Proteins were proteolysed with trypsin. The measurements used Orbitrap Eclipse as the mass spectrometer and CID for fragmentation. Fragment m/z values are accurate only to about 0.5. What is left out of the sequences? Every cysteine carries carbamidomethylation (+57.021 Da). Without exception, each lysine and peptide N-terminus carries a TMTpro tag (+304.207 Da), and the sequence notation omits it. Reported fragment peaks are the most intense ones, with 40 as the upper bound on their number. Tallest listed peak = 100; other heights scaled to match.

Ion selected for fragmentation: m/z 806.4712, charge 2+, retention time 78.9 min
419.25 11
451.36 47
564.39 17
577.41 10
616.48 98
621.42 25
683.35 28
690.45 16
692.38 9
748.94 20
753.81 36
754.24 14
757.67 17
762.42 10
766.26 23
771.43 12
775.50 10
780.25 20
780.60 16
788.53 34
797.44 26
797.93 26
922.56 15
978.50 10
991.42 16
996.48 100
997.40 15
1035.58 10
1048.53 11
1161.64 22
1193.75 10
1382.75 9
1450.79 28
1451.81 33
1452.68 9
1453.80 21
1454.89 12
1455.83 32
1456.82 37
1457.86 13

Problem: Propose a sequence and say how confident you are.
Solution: NGTLDWGLK (prob. 0.99)

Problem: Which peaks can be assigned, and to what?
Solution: 419.25 b1, 451.36 y1, 564.39 y2, 577.41 b3, 621.42 y3, 690.45 b4, 797.44 precursor-H2O++, 922.56 y5, 991.42 b6, 1035.58 y6, 1048.53 b7, 1161.64 b8, 1193.75 y8

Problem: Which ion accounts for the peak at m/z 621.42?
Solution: Ion: y3. m/z: 621.42. Corresponds to the last 3 residues (GLK), charge 1+.

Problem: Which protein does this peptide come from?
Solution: Htaa domain-containing protein (KY5_2268c, A0A291Q6Z4), residues 46 to 54.